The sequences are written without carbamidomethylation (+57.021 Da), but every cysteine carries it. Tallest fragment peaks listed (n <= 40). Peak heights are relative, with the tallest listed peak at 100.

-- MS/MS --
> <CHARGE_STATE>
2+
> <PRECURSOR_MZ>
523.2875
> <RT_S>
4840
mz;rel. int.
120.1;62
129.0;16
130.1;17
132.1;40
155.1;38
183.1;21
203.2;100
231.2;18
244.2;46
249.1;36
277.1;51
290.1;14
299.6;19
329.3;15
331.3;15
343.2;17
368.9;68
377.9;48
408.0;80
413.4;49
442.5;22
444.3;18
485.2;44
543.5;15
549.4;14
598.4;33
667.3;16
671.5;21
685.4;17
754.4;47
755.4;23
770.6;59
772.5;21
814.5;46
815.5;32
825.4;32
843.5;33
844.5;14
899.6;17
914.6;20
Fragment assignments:
mz,ion
132.1,y_1+ +L
203.2,y_2+ +A
485.2,b_4+
598.4,b_5+ +I
685.4,b_6+ +S
772.5,b_7+ +S
843.5,b_8+ +A
914.6,b_9+ +A
543.5,y_6-H2O+
754.4,b_7-H2O+
825.4,b_8-H2O+
343.2,b_6++ or y_4-H2O+
755.4,b_7-H2O+ iso1
844.5,b_8+ iso1
Plausible peptides:
#1 HIYAISSAAL (99%)
PTMs: none
Bond coverage: 6 of 9
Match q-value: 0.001
Species: Homo sapiens
Measured neutral mass: 1044.560 Da
Specificity: one end was not made by the enzyme
Stretches of unproven order: H1-A4

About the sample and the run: Source organism: Homo sapiens. Sample conditions: material: neuron-derived exosomes from blood plasma; clinical group: Parkinson disease; extract: L1CAM immunocapture, S-trap tryptic digest. Cleaved with trypsin. Instrument: Orbitrap Fusion, HCD. Fragment tolerance: 0.5 m/z.